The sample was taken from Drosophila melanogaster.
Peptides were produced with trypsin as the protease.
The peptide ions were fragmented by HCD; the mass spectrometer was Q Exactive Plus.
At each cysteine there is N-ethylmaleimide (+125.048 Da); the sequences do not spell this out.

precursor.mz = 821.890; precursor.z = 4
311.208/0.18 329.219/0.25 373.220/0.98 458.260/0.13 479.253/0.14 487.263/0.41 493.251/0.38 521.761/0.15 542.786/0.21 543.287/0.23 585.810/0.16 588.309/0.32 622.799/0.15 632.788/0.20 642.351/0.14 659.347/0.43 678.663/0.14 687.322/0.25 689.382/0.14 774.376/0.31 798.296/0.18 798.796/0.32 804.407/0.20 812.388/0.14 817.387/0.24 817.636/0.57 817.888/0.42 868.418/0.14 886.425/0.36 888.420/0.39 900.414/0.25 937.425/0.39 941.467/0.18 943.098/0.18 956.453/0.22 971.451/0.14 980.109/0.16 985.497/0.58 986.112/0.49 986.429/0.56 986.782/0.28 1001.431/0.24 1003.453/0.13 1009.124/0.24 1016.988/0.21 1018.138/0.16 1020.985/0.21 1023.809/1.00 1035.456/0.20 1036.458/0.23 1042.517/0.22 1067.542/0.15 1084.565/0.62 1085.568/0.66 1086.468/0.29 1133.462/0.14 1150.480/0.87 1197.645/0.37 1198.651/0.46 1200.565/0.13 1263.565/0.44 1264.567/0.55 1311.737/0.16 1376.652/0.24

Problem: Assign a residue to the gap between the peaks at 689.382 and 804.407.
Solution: A gap of 115.025 fits aspartate (D), residue mass 115.027.

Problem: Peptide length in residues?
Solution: 28 residues long.

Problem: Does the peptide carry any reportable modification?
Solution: Nope.

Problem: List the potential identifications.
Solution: SKLEQYTQEHEACAEELKTHDEGTAALK
Assignment confidence: 0.99
Alternative assignments: none found

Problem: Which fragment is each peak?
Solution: 311.208 = b3-H2O | 329.219 = b3 | 458.260 = b4 | 521.761 = y10^2 | 585.810 = y11^2 | 622.799 = b10^2 | 642.351 = y12^2 | 687.322 = b11^2 | 689.382 = y7 | 804.407 = y8 | 817.387 = prec-H2O^4 | 817.636 = prec-NH3^4 | 817.888 = prec-NH3^4 iso1 | 900.414 = y23^3 | 941.467 = y9 | 943.098 = y24^3 | 956.453 = y17^2 | 986.112 = y25^3 | 1001.431 = b16^2 | 1009.124 = b26^3 | 1020.985 = y18^2 | 1023.809 = y26^3 | 1042.517 = y10

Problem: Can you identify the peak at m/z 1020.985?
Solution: mz=1020.985; ion=y18^2; description=the last 18 residues (EACAEELKTHDEGTAALK), charge 2+

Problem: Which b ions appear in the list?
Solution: b3, b4, b10, b11, b16 and b26.